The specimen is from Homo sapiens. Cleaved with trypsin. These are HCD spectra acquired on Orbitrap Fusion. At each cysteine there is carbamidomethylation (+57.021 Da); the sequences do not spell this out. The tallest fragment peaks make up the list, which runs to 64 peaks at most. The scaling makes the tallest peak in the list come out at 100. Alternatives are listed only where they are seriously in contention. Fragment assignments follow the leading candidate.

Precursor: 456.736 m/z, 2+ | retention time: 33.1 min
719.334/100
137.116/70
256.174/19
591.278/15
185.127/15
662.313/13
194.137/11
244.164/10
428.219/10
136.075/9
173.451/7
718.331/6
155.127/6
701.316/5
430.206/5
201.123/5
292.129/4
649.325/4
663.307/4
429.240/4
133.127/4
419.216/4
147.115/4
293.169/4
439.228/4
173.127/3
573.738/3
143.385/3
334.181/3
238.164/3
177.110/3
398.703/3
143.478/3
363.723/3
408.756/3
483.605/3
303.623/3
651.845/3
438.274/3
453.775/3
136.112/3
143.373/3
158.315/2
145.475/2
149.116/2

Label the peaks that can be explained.
y1	185.127
y4	591.278
y5	662.313
y6	719.334
b2	194.137
y6-H2O	701.316
y7-H2O++	419.216
b2-NH3	177.110
internal-YQ	292.129
Y immonium	136.075

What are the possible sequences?
GK[Label:13C(6)15N(2)]GAYQDR[Label:13C(6)15N(4)]
Conf.: secure
Other possibilities: none in contention

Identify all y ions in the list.
y1, y4, y5 and y6.

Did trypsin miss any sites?
No, none.